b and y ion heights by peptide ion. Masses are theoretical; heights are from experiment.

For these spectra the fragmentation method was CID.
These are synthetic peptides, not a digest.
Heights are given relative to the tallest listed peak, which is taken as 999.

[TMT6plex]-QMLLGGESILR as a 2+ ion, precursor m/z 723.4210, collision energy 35
1271.723, 380 b10
1158.639, 270 b9
1088.613, 929 y10
1045.555, 350 b8
958.523, 939 b7
957.573, 669 y9
844.489, 749 y8
829.480, 190 b6
772.459, 270 b5
731.405, 649 y7
715.437, 889 b4
674.383, 200 y6
617.362, 60 y5
602.353, 989 b3
489.269, 839 b2
488.319, 999 y4
422.748, 20 y8^2+
401.287, 50 y3
366.206, 10 y7^2+
358.229, 719 b1
288.203, 40 y2

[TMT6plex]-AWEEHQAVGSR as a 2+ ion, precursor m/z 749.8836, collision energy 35
1324.648, 130 b10
1237.616, 40 b9
1198.560, 639 y10
1180.595, 200 b8
1081.526, 240 b7
1012.481, 470 y9
1010.489, 290 b6
883.438, 779 y8
882.431, 320 b5
754.395, 310 y7
662.828, 80 b10^2+
619.312, 140 b9^2+
617.337, 450 y6
616.329, 999 b3
599.784, 110 y10^2+
590.801, 300 b8^2+
541.267, 849 b7^2+
505.748, 779 b6^2+
489.278, 220 y5
487.287, 350 b2
442.223, 200 y8^2+
418.241, 120 y4
377.701, 10 y7^2+
319.172, 140 y3
301.207, 420 b1
262.151, 20 y2

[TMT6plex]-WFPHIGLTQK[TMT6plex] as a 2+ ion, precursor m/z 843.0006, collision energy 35
1309.725, 40 b9
1269.752, 180 y9
1181.667, 20 b8
1122.683, 999 y8
1080.619, 70 b7
1025.630, 140 y7
967.535, 60 b6
910.514, 210 b5
888.572, 220 y6
797.430, 240 b4
775.488, 629 y5
718.466, 60 y4
660.371, 10 b3
635.379, 60 y9^2+
605.382, 170 y3
591.337, 20 b8^2+
563.318, 519 b2
561.845, 50 y8^2+
513.319, 90 y7^2+
504.334, 80 y2
484.271, 10 b6^2+
416.250, 340 b1
388.247, 100 y5^2+
376.276, 90 y1

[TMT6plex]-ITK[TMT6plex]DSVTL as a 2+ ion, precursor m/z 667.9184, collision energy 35
1102.687, 20 b6
1003.619, 20 b5
992.583, 160 y7
916.587, 10 b4
891.535, 30 y6
602.371, 310 b7^2+
551.847, 450 b6^2+
502.313, 310 b5^2+
458.797, 999 b4^2+
444.302, 20 b2
343.254, 60 b1

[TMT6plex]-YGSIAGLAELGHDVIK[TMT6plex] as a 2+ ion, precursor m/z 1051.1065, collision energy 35
1725.937, 360 b15
1708.979, 220 y15
1651.958, 40 y14
1612.853, 240 b14
1564.926, 130 y13
1513.785, 669 b13
1451.842, 539 y12
1398.758, 220 b12
1380.805, 599 y11
1323.783, 210 y10
1261.699, 360 b11
1210.699, 729 y9
1204.677, 500 b10
1139.662, 320 y8
1091.593, 779 b9
1010.620, 849 y7
962.551, 529 b8
897.536, 999 y6
891.514, 779 b7
863.472, 390 b15^2+
854.993, 170 y15^2+
840.514, 420 y5
806.930, 270 b14^2+
782.967, 150 y13^2+
778.430, 460 b6
757.396, 589 b13^2+
726.425, 70 y12^2+
721.408, 689 b5
703.455, 440 y4
699.883, 60 b12^2+
690.906, 140 y11^2+
662.395, 30 y10^2+
650.371, 519 b4
605.853, 50 y9^2+
588.428, 899 y3
570.335, 20 y8^2+
537.287, 549 b3
489.360, 400 y2
450.255, 120 b2
393.234, 90 b1
376.276, 659 y1